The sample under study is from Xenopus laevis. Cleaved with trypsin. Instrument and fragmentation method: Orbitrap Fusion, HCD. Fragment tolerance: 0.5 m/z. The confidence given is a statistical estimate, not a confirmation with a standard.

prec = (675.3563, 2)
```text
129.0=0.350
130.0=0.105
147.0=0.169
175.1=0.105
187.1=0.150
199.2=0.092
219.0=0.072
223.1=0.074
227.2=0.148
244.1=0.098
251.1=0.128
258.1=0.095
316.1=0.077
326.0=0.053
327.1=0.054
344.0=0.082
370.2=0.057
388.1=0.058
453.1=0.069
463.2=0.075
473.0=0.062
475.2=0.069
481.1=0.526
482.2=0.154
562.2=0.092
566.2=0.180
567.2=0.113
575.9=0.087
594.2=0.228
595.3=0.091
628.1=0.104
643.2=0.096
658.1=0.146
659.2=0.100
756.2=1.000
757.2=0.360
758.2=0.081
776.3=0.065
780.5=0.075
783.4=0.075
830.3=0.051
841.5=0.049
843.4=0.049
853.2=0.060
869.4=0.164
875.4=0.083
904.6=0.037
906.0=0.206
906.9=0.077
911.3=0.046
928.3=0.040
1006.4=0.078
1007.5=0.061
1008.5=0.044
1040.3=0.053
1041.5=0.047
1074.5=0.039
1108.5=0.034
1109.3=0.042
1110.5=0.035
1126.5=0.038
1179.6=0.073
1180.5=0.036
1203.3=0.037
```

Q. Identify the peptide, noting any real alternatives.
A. (ac)-TTVHIPPSAQEK
Match confidence: firm, 99%
Not ruled out: none close

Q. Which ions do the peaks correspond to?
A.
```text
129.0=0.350 y1-H2O
130.0=0.105 ?
147.0=0.169 y1
175.1=0.105 ?
187.1=0.150 ?
199.2=0.092 ?
219.0=0.072 ?
223.1=0.074 ?
227.2=0.148 b2-H2O
244.1=0.098 ?
251.1=0.128 ?
258.1=0.095 y2-H2O
316.1=0.077 a3
326.0=0.053 b3-H2O
327.1=0.054 ?
344.0=0.082 b3
370.2=0.057 ?
388.1=0.058 ?
453.1=0.069 a4
463.2=0.075 b4-H2O
473.0=0.062 ?
475.2=0.069 y4
481.1=0.526 b4
482.2=0.154 b4 13C
562.2=0.092 y5
566.2=0.180 a5
567.2=0.113 ?
575.9=0.087 ?
594.2=0.228 b5
595.3=0.091 b5 13C
628.1=0.104 ?
643.2=0.096 ?
658.1=0.146 ?
659.2=0.100 ?
756.2=1.000 y7
757.2=0.360 y7 13C
758.2=0.081 ?
776.3=0.065 ?
780.5=0.075 ?
783.4=0.075 ?
830.3=0.051 ?
841.5=0.049 ?
843.4=0.049 ?
853.2=0.060 ?
869.4=0.164 y8
875.4=0.083 b8
904.6=0.037 ?
906.0=0.206 ?
906.9=0.077 ?
911.3=0.046 ?
928.3=0.040 b9-H2O
1006.4=0.078 y9
1007.5=0.061 y9 13C
1008.5=0.044 ?
1040.3=0.053 ?
1041.5=0.047 ?
1074.5=0.039 b10
1108.5=0.034 ?
1109.3=0.042 ?
1110.5=0.035 ?
1126.5=0.038 ?
1179.6=0.073 ?
1180.5=0.036 ?
1203.3=0.037 ?
```

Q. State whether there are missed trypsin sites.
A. The peptide contains none.